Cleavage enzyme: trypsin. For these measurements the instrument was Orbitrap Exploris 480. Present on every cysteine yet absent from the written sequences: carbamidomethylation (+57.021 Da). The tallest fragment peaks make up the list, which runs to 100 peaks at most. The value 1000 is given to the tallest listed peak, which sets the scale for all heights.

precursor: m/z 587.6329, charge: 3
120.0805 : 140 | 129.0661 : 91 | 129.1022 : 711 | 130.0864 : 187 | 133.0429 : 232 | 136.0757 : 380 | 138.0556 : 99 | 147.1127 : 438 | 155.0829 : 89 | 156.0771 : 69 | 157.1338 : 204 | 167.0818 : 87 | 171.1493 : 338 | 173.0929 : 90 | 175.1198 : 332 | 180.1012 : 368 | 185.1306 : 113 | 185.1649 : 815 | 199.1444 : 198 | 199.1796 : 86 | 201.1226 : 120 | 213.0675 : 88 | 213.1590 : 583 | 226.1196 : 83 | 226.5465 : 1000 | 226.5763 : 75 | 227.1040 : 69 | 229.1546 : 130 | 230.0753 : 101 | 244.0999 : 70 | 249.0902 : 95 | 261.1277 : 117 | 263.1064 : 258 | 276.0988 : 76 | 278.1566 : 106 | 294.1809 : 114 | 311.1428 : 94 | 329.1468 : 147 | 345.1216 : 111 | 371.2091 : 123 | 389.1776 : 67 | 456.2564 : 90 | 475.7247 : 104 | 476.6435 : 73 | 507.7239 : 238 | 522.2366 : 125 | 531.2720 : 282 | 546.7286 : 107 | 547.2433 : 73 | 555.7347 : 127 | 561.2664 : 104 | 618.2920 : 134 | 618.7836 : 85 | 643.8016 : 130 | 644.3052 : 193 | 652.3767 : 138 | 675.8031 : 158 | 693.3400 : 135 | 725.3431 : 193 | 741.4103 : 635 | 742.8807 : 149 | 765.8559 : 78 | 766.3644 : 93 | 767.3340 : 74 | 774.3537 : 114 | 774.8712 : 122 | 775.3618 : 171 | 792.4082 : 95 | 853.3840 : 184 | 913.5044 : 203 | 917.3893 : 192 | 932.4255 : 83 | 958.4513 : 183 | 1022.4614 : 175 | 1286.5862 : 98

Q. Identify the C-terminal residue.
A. Arginine, symbol R.

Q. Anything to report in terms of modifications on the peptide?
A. Yes, specifically oxidation on M14.

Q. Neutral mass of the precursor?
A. Subtract 1.00728 from the m/z and multiply the result by 3: 1759.877 Da.

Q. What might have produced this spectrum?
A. {"IVVVDNVDEQKAEM(ox)R": 0.99}

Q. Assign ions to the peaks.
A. 175.12 = y(1), 185.16 = a(2), 213.16 = b(2), 329.15 = int. VDN, 522.24 = y(4), 561.27 = y(9)++, 618.29 = y(10)++, 643.80 = y(11)-CH4SO++, 644.31 = y(11)-CH4SO++ isotope, 675.80 = y(11)++, 693.34 = y(12)-CH4SO++, 725.34 = y(12)++, 765.86 = y(13)-H2O++, 766.36 = y(13)-NH3++, 774.87 = y(13)++, 1022.46 = y(8)

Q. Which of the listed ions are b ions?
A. b2.